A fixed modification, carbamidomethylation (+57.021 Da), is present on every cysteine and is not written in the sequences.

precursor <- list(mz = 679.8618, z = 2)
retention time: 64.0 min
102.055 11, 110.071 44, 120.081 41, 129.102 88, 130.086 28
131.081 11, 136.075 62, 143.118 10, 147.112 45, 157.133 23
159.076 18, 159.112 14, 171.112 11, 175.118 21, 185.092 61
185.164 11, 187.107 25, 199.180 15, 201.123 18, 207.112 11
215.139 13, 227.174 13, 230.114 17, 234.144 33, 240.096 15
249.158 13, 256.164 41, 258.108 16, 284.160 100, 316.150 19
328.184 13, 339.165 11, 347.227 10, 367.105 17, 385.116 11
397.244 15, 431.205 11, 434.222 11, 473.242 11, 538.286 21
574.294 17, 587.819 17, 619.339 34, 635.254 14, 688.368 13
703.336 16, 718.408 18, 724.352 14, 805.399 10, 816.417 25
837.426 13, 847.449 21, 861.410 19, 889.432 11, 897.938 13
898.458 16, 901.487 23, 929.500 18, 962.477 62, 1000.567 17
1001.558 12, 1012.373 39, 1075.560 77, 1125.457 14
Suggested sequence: (ac)-AAVLDEVGKSAEK (99%)
Modifications: acetylation on the N-terminus
Calculated monoisotopic mass: 1357.7089 Da
Mass error: +0.1 ppm
Share of listed intensity explained: 44%
From protein: Methionine aminopeptidase 2 (100117535, A0A7M7G2S0)
Protein positions: 2-14
Observed mass: 1357.709 Da
Interpreted peaks: {"102.055": "immonium E", "129.102": "y1-H2O", "130.086": "y1-NH3", "147.112": "y1", "185.092": "b2", "256.164": "a3", "284.160": "b3", "328.184": "internal VLD", "397.244": "b4", "434.222": "y4", "538.286": "y10^2", "587.819": "y11^2", "619.339": "y6", "718.408": "y7", "847.449": "y8", "962.477": "y9", "1075.560": "y10"}

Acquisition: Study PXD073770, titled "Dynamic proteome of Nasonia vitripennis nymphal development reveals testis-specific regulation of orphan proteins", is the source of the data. The biological material was derived from Nasonia vitripennis. Proteolysis was carried out with trypsin. The instrument was Q Exactive HF.